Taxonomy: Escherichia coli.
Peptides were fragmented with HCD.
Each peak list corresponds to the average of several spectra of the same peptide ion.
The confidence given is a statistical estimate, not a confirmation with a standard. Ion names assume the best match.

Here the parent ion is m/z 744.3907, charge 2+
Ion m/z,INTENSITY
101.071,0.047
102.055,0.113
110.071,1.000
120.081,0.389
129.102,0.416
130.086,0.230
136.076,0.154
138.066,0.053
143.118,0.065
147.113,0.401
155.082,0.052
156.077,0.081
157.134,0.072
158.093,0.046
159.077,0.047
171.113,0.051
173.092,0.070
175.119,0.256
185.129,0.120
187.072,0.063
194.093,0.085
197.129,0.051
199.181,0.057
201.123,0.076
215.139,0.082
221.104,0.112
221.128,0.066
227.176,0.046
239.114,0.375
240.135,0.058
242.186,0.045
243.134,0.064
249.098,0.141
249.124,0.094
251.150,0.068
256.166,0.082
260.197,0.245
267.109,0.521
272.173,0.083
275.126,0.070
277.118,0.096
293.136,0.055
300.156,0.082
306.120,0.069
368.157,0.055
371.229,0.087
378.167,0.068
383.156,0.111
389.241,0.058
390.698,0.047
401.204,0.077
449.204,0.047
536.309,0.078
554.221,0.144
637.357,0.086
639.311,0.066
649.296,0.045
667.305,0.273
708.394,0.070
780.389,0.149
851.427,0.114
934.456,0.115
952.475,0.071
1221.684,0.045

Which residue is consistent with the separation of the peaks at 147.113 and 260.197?
The residue mass of leucine or isoleucine (L/I) is 113.084, which matches the gap of 113.084.

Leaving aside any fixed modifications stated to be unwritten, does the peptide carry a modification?
The answer is no.

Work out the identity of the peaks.
147.113 (y1) | 260.197 (y2) | 389.241 (y3) | 536.309 (y4) | 637.357 (y5) | 708.394 (y6) | 1221.684 (y11) | 267.109 (b2) | 368.157 (b3) | 554.221 (b5) | 667.305 (b6) | 780.389 (b7) | 390.698 (b7++) | 851.427 (b8) | 952.475 (b9) | 129.102 (y1-H2O) | 130.086 (y1-NH3) | 242.186 (y2-H2O) | 371.229 (y3-H2O) | 249.098 (b2-H2O) | 649.296 (b6-H2O) | 934.456 (b9-H2O) | 239.114 (a2) | 639.311 (a6) | 155.082 (int AT-H2O) | 157.134 (int LA-CO) | 159.077 (int TG) | 173.092 (int AT) | 185.129 (int LA) | 187.072 (int GE) | 199.181 (int LL-CO) | 215.139 (int EL-CO) | 221.128 (int TF-CO) | 227.176 (int LL) | 243.134 (int EL) | 249.124 (int TF) | 277.118 (int FE) | 300.156 (int GEL) | 378.167 (int TFE) | 401.204 (int TGEL) | 449.204 (int ATFE) | 102.055 (E immonium) | 110.071 (H immonium) | 120.081 (F immonium)

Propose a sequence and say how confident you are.
HETGELLATFELK [almost certain]

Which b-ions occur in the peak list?
b2, b3, b5, b6, b7, b8 and b9.

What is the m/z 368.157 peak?
For m/z 368.157, the assignment is b3: the first 3 residues (HET), charge 1+.

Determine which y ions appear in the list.
y1, y2, y3, y4, y5, y6 and y11.